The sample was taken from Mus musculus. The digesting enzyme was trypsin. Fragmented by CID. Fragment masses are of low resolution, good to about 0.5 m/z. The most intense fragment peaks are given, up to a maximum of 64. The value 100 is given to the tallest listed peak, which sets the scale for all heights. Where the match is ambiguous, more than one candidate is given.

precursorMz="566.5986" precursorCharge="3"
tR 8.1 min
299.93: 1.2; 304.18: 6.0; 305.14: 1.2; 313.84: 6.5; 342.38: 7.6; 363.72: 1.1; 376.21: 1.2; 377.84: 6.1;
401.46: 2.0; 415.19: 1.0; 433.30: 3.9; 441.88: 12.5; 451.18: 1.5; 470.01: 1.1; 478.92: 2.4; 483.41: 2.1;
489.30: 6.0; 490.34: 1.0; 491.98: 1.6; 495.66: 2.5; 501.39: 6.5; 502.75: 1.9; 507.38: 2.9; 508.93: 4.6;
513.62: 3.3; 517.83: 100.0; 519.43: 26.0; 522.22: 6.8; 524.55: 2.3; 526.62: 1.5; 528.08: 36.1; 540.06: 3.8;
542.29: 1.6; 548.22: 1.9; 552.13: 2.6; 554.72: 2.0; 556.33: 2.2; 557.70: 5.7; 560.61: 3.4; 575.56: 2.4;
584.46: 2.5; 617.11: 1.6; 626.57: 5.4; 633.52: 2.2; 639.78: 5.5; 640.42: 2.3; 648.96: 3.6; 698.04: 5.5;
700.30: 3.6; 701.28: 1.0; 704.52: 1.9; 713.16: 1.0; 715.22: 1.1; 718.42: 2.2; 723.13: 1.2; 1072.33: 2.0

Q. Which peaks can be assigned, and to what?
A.
y2 +ER: 304.18
y3 +E: 433.30
y9: 1072.33
b2 +(+304.21)-AL: 489.30
b3 +H: 626.57
b3^2+: 313.84
b4^2+ +G: 342.38
b5^2+ +A: 377.84
b9^2+: 633.52
b10^2+ +E: 698.04
y6-98: 718.42
y10-98^2+: 556.33
b9-98^2+: 584.46
b10-98^2+: 648.96
b6^2+ or y11^3+: 441.88
y9-18^2+ or y9-17^2+: 528.08
b2 isotope: 490.34

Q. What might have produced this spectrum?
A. (+304.21)-ALHGAQTS(+79.97)DEER, 90%; alternatively (+304.21)-ALHGAQT(+79.97)SDEER, 10%
Localization is not certain.

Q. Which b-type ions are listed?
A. b2, b3, b4, b5, b9 and b10.

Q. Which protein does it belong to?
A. SRA stem-loop-interacting RNA-binding protein, mitochondrial (Slirp, Q9D8T7), residues 98 to 109.

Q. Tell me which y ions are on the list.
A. y2, y3 and y9.